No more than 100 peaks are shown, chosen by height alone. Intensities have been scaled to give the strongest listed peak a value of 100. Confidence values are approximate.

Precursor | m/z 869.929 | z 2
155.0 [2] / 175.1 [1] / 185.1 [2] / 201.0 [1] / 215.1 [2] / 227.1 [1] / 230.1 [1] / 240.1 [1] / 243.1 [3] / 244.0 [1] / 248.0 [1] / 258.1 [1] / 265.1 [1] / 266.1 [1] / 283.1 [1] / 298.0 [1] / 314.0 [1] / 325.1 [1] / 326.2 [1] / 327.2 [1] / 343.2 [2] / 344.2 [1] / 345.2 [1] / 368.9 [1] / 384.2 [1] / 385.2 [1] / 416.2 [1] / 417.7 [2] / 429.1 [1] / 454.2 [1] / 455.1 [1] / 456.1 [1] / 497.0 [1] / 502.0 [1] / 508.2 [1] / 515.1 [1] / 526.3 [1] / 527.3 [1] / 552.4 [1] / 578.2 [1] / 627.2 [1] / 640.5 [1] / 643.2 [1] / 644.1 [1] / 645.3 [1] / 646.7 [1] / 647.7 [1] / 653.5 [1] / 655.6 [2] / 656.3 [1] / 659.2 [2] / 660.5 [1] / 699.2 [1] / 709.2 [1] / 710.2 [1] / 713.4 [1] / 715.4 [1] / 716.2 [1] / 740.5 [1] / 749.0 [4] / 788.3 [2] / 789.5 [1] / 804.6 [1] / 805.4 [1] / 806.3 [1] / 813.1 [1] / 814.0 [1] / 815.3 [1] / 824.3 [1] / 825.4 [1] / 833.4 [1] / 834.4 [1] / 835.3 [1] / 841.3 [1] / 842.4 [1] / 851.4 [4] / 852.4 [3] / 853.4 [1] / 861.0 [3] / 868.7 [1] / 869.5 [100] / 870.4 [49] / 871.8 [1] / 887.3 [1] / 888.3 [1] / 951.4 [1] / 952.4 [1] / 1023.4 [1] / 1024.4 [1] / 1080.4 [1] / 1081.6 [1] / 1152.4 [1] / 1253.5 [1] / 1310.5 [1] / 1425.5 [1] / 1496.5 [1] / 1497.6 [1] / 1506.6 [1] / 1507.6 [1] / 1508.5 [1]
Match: LEADGTEK(+8.01)VEGSMTQK(+8.01)
P(correct): 0.99
Modified residues: a heavy SILAC label on K8 and a heavy SILAC label on K16 | Bonds covered: 13 of 15 | Protein match: Exocyst complex component 2 (EXOC2, Q96KP1) | Species: Homo sapiens | Precursor neutral mass: 1737.843 Da | Order taken from the database: L1-E2, G11-S12
Fragment ions: y1 = 155.0, a2 = 215.1, b2 = 243.1, y2-H2O = 265.1, y2-NH3 = 266.1, y2 = 283.1, b3 = 314.0, y3 = 384.2, b4 = 429.1, y4 = 515.1, y12 2+ = 655.6, y6 = 659.2, y13 2+ = 713.4, b7 = 716.2, y14 2+ = 749.0, y7 = 788.3, y7 13C = 789.5, b8-H2O = 834.4, parent-H2O 2+ = 861.0, y8 = 887.3, y8 13C = 888.3, b9 = 951.4, b9 13C = 952.4, y9 = 1023.4, y9 13C = 1024.4, b10 = 1080.4, y10 = 1152.4, y11 = 1253.5, y12 = 1310.5, y13 = 1425.5, y14 = 1496.5, y14 13C = 1497.6

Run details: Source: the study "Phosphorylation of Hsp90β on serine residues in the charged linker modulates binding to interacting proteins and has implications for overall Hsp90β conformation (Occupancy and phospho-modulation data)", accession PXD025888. The sample was obtained from Homo sapiens. For these measurements the instrument was Orbitrap Fusion. MS2 resolution: low (0.5 m/z tolerance).